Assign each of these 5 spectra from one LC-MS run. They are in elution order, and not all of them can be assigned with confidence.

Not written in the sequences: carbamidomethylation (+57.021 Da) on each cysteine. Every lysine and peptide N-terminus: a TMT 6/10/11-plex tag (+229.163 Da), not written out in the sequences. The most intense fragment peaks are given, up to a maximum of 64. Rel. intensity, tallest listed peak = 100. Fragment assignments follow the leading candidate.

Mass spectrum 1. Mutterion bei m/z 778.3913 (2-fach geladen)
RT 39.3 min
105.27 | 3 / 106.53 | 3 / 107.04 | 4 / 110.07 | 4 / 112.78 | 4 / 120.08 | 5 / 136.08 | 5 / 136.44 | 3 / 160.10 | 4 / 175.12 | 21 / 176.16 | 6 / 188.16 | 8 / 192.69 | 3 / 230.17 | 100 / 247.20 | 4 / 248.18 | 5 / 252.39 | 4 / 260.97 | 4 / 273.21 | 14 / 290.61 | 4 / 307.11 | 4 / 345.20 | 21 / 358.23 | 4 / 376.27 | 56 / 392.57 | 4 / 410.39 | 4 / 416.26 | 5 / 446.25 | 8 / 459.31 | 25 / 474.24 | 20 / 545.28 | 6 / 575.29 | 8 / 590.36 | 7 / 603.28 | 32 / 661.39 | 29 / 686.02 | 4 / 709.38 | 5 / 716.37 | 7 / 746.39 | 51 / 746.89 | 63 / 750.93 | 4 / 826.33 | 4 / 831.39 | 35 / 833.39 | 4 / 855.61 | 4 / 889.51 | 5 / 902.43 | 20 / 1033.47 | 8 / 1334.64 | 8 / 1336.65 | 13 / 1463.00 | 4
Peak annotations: y1 +K (376.27), b1 +N[Deamidated] (345.20), b2 +E (474.24), b3 +E (603.28), b4 +L (716.37), b5 +D (831.39), b6 +A (902.43), b7 +M (1033.47), y2-64 (459.31), y3-64 (590.36), y4-64 (661.39), y6-64 (889.51), a2 (446.25), a3 (575.29), precursor-64(2+) (746.39), whole tag (230.17), precursor-64(2+) 13C (746.89)
Best hit: N[Deamidated]EELDAMM[Oxidation]K (highly likely); else N[Deamidated]EELDAM[Oxidation]MK (less likely)
Localization is not certain.
Matched intensity: 73%

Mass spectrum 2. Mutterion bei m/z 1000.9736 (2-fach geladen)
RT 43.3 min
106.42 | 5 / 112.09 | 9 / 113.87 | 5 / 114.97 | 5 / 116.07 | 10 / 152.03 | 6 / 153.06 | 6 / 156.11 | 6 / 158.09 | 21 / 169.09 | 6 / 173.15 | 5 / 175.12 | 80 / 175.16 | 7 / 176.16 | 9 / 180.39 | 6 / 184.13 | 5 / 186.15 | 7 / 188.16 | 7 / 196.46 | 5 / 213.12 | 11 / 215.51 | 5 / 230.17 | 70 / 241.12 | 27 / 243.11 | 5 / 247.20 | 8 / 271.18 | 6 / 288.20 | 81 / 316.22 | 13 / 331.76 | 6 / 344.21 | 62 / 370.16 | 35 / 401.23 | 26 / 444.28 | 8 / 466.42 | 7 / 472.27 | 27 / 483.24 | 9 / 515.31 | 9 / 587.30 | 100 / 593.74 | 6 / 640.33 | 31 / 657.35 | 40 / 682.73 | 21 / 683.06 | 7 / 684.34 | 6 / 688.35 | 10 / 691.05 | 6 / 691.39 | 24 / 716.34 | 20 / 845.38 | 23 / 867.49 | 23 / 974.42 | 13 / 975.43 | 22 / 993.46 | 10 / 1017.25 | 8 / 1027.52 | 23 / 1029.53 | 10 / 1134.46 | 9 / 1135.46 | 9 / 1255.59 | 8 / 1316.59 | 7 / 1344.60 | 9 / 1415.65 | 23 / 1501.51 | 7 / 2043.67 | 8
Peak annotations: y1 +R (175.12), y2 +I (288.20), y5 +PE[Methyl]E (657.35), y7 +PL (867.49), y8 +C (1027.52), b1 +N (344.21), b2 +G (401.23), b3 +A (472.27), b4 +D (587.30), b5 +E (716.34), b6 +E (845.38), b7 +E (974.42), b8 +C (1134.46), b10 +PL (1344.60), y1-17 (158.09), y2-17 (271.18), y5-17 (640.33), a1 (316.22), a3 (444.28), internal-PE[Methyl]-28 (213.12), internal-PE[Methyl] (241.12), internal-PE[Methyl]E (370.16), internal-LPE[Methyl]E (483.24), Imm-R-17 (112.09), whole tag (230.17), b8 13C (1135.46)
Best hit: NGADEEECPLPE[Methyl]EIR (about even); else NGADEEECPLPEE[Methyl]IR (about even)
Localization is not certain.

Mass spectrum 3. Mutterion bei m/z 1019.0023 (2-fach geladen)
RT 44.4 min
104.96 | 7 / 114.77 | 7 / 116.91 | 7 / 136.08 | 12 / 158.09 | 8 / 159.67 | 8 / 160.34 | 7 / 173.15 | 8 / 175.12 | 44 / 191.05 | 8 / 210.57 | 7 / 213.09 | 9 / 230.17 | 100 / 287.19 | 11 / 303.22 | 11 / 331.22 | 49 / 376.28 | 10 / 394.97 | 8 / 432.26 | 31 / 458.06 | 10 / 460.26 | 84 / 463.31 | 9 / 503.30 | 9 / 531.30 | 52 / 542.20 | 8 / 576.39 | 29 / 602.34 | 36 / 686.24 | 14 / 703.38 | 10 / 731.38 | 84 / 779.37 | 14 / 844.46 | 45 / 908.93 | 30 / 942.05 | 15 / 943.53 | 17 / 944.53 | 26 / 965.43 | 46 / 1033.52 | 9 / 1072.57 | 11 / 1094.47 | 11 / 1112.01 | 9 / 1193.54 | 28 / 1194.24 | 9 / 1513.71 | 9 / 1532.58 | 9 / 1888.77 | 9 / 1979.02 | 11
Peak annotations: y1 +R (175.12), y7 (779.37), y9 +GE (965.43), y10 +E (1094.47), y11 +V (1193.54), b1 +T (331.22), b2 +E (460.26), b3 +A (531.30), b4 +A (602.34), b5 +E (731.38), b6 +I (844.46), b7 +V (943.53), b8 +E (1072.57), b13 (1513.71), y1-17 (158.09), a1 (303.22), a2 (432.26), a3 (503.30), a5 (703.38), Imm-Y (136.08), whole tag (230.17)
Best hit: TEAAEIVEGED[Dehydrated]SAYSVR (more likely than not); else TEAAEIVEGEDS[Dehydrated]AYSVR (less likely); else TEAAEIVEGEDSAYS[Dehydrated]VR (less likely)
Localization is not certain.

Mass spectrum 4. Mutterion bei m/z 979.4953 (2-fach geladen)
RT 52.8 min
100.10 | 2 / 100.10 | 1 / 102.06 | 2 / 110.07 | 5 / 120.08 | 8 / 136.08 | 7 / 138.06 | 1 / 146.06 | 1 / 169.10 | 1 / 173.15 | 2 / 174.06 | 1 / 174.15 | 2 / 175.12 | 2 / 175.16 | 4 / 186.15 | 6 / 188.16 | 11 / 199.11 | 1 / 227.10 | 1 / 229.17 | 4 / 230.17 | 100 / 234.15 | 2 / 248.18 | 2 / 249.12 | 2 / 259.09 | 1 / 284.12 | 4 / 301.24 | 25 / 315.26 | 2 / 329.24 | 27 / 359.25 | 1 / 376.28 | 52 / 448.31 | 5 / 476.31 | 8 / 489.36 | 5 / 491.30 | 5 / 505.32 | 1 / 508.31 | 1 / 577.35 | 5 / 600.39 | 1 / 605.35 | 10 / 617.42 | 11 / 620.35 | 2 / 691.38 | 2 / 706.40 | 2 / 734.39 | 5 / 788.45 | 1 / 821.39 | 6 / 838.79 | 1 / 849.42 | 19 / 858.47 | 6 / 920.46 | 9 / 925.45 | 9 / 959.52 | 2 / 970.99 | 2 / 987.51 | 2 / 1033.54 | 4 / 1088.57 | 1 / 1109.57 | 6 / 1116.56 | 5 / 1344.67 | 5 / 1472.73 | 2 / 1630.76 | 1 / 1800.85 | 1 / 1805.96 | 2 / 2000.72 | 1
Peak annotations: y1 +K (376.28), y2 +D (491.30), y3 +E (620.35), y5 +SW[Dioxidation] (925.45), y7 +AL (1109.57), b1 +V (329.24), b2 +F (476.31), b3 +E (605.35), b4 +E (734.39), b5 +D (849.42), b6 +A (920.46), b7 +L (1033.54), y1-17 (359.25), y4-17 (821.39), a1 (301.24), a2 (448.31), a3 (577.35), a4 (706.40), precursor-17(2+) (970.99), internal-EE (259.09), Imm-E (102.06), Imm-F (120.08), whole tag (230.17)
Best hit: VFEEDALSW[Dioxidation]EDK (highly likely)
Matched intensity: 72%

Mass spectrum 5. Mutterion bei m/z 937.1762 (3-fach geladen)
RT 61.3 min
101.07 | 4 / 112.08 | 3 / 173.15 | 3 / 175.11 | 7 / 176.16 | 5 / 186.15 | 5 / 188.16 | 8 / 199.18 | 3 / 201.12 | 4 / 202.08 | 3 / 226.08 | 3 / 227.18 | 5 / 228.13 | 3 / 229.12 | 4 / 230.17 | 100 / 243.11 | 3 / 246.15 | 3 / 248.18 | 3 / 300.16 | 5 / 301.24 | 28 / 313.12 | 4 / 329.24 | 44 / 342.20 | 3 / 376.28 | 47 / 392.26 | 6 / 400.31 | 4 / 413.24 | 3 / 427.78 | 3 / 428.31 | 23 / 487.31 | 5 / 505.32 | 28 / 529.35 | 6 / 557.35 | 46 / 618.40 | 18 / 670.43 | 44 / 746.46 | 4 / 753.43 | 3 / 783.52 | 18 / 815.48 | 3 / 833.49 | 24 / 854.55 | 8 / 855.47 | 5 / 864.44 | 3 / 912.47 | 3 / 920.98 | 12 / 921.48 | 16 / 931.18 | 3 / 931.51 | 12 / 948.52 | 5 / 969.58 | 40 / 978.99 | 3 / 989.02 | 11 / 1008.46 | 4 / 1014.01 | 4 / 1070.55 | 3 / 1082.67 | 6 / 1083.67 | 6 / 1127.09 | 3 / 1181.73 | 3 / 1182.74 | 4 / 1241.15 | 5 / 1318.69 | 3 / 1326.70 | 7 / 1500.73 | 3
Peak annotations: y1 +K (376.28), y2 +E (505.32), y3 +I (618.40), y4 +Q (746.46), y5 +S (833.49), y6 +D (948.52), y11 (1500.73), y13(2+) +VQ (864.44), y14(2+) +I (920.98), y16(2+) +AD (1014.01), y17(2+) +L (1070.55), y18(2+) +L (1127.09), y20(2+) +VE (1241.15), b1 +V (329.24), b2 +V (428.31), b3 +E (557.35), b4 +L (670.43), b5 +L (783.52), b6 +A (854.55), b7 +D (969.58), b8 +I (1082.67), b9 +V (1181.73), y2-18 (487.31), y5-18 (815.48), y14-17(2+) (912.47), a1 (301.24), a2 (400.31), a3 (529.35), precursor-18(3+) (931.18), precursor-17(3+) (931.51), internal-LL-28 (199.18), internal-SL (201.12), internal-NS (202.08), internal-LL (227.18), internal-VQ (228.13), internal-VE (229.12), internal-QN (243.11), internal-LAD (300.16), internal-VEL (342.20), internal-LLAD (413.24), Imm-Q (101.07), whole tag (230.17), y14(2+) 13C (921.48), b8 13C (1083.67), b9 13C (1182.74)
Best hit: VVELLADIVQNSSLEDSQIEK and a sodium ion in place of a proton (+21.982 Da), position not fixed by the fragments (highly likely)

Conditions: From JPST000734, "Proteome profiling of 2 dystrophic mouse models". Organism: Mus musculus. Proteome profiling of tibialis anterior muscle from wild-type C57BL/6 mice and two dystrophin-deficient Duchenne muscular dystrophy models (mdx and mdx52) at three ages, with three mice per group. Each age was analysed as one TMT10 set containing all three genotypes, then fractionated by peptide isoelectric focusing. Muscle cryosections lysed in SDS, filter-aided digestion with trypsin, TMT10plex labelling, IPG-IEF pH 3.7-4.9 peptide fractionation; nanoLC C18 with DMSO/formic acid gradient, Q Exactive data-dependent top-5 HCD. Sample details: strain: C57BL/6 background; material: tibialis anterior muscle; health: mixed: healthy and Duchenne muscular dystrophy models; multiplexed genotypes: wild type, mdx, mdx52 (3 mice each); fraction: IEF fraction 09. The digestion used trypsin. Instrument: Q Exactive; fragmentation: HCD.